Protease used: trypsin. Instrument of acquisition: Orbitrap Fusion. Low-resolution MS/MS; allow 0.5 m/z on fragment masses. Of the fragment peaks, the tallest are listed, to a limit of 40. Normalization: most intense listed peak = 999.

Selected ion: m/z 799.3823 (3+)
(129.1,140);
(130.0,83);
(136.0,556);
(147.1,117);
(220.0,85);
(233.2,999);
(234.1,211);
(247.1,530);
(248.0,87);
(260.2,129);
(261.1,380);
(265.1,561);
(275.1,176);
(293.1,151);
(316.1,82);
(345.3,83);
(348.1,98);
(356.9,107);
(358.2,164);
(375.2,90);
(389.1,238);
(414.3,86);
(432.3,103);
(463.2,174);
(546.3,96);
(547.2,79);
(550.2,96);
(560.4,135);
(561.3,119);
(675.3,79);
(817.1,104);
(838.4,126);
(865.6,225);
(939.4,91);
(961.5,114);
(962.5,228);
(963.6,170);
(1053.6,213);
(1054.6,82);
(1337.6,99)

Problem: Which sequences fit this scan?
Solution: EYNPYPYSDTINTYDKTALK - almost certain, 99%

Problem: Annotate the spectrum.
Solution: y1-H2O = 129.1; imm(Y) = 136.0; y1 = 147.1; y2 = 260.2; a2 = 265.1; b2-H2O = 275.1; b2 = 293.1; b3-H2O = 389.1; y4-H2O = 414.3; y4 = 432.3; y5 = 560.4; y6 = 675.3; y14++ = 817.1; y7 = 838.4; y15++ = 865.6; y8 = 939.4; y9 = 1053.6; y9 iso1 = 1054.6

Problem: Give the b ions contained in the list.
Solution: b2.

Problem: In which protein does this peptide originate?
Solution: Cytoplasmic linker associated protein 1 (Clasp1, F1LNQ9), residues 1303 to 1322.

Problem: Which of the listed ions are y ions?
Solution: y1, y2, y4, y5, y6, y7, y8, y9, y14 and y15.

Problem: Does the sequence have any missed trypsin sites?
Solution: Uncut after K16; total 1.